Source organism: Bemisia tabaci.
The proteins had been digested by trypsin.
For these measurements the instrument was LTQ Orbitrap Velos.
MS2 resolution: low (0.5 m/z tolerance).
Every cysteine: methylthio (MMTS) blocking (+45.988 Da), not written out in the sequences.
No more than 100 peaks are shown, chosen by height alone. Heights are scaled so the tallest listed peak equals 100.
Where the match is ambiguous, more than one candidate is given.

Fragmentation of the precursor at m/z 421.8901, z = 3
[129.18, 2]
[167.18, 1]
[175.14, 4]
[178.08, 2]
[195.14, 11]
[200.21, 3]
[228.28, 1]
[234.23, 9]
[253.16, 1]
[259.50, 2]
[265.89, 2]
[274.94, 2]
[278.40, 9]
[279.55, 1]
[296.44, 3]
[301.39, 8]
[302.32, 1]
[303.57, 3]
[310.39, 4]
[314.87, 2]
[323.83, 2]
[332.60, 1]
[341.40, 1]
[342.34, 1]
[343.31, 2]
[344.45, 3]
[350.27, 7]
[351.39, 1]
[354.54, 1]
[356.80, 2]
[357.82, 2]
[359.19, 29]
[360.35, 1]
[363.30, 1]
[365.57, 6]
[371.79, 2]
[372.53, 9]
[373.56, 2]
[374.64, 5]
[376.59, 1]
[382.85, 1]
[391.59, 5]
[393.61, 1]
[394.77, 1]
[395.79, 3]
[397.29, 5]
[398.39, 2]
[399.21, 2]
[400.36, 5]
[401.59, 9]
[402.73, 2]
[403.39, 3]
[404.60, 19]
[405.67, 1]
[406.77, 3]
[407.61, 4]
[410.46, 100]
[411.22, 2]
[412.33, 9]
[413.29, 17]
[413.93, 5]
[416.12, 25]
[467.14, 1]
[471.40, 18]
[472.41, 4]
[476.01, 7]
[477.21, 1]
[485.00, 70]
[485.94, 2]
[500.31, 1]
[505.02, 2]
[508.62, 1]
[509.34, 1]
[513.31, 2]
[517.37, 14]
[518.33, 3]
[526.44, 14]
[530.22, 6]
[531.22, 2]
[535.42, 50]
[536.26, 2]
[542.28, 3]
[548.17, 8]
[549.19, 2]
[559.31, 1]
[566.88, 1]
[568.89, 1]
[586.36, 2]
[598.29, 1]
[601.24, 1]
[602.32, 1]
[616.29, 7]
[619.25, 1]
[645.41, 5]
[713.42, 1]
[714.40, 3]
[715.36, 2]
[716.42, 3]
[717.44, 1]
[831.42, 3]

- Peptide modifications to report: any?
  No modification to report.

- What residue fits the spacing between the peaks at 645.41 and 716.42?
  The two peaks differ by 71.01; this matches alanine (A), residue mass 71.04.

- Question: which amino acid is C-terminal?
  The residue is arginine (R).

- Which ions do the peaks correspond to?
  - y(1), 175.14
- b(2), 195.14
- y(6)²⁺, 359.19
- y(8)²⁺, 485.00
- y(4), 517.37
- y(4) 13C, 518.33
- y(9)-H2O²⁺, 526.44
- y(9)²⁺, 535.42
- b(5), 548.17
- b(5) 13C, 549.19
- y(5), 645.41
- y(6), 716.42
- y(6) 13C, 717.44
- y(7), 831.42

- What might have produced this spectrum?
  1) GHTHDAQTIKR	0.99

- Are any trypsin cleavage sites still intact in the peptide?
  Yes, 1: after K10.

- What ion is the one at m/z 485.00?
  m/z 485.00 corresponds to y(8)²⁺, i.e. the last 8 residues (HDAQTIKR), charge 2+.

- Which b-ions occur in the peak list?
  b2 and b5.